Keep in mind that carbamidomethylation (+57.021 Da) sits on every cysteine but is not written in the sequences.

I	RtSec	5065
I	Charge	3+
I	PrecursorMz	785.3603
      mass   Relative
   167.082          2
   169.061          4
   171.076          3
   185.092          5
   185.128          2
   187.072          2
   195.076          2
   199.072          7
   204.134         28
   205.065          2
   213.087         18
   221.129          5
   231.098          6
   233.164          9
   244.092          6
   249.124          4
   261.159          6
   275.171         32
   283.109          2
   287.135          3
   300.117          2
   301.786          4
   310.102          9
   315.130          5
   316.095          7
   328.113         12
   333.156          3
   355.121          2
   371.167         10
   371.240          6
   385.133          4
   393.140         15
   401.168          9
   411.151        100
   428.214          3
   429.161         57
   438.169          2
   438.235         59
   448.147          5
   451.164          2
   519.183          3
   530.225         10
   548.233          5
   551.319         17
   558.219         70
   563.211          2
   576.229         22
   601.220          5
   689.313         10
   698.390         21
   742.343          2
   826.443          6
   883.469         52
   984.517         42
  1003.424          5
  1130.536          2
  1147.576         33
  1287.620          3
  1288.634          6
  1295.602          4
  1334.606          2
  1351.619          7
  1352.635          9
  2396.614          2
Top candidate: [Gln->pyro-Glu]-QSETFIANEGM[Oxidation]YTGQFIYAGK (confidence 99%)
Calculated mass: 2353.0573 Da
Mass error: +0.8 ppm
Bonds covered: 14 of 20
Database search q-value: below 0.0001
Protein match: 60S ribosomal protein L2 (SMACR_08848, A0A8S8ZX45)
Protein positions: 72-92
Species: Sordaria macrospora
Residues the ladder does not order: Q1-S2, A7-M11, G20-K21
Peak identities: 169.061 internal EG-H2O; 171.076 a2; 185.128 internal IA; 187.072 internal EG; 199.072 b2; 204.134 y2; 205.065 internal GM[Oxidation]; 213.087 internal ET-H2O; 221.129 internal TF-CO; 231.098 internal ET; 233.164 internal FI-CO; 244.092 internal NE; 249.124 internal TF; 261.159 internal FI; 275.171 y3; 287.135 internal TGQ; 300.117 a3; 310.102 b3-H2O; 315.130 internal ANE; 328.113 b3; 333.156 internal GQF; 401.168 a4; 411.151 b4-H2O; 428.214 internal IANE; 429.161 b4; 438.235 y4; 448.147 internal NEGM[Oxidation]; 548.233 a5; 551.319 y5; 558.219 b5-H2O; 576.229 b5; 689.313 b6; 698.390 y6; 742.343 b7-H2O; 826.443 y7; 883.469 y8; 984.517 y9; 1147.576 y10; 1334.606 y12-NH3

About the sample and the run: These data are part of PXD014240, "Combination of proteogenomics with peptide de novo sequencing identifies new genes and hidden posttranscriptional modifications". The sample was sourced from Sordaria macrospora. Sample conditions: strain: R19027 (wild type); genotype: wild type; genome: PRJNA391581; material: mycelium; time: 7 days; medium: BMM liquid medium; method: trypsin digestion, pH 8. Protease used: trypsin.